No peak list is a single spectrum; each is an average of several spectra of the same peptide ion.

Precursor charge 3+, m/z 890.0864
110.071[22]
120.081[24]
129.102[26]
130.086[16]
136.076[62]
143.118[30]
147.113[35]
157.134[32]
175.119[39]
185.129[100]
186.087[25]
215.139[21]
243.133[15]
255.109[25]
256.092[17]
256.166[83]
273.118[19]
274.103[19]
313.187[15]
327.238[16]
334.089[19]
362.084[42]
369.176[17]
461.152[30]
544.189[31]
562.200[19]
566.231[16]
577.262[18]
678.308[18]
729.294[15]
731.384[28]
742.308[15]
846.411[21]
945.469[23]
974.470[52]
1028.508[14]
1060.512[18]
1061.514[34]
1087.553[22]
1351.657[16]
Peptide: IAAVAEDGEPC[Hex]VTYIGADGAGHYVK (confidence 90%)
Intensity explained: 50%
Bonds covered: 8 of 24
Organism: Escherichia coli
Order not shown by the fragments: I1-A2, V4-V12, T13-Y14, G16-A17, G19-V24
Annotated peaks: H immonium (110.07), y1-H2O (129.10), y1-NH3 (130.09), Y immonium (136.08), y1 (147.11), a2 (157.13), b2 (185.13), internal-GAG (186.09), b3 (256.17), internal-AAVA (313.19), y7 (731.38), y8 (846.41), y10 (974.47), y11 (1087.55), y13 (1351.66)

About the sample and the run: Species: Escherichia coli. Fragmentation type: HCD.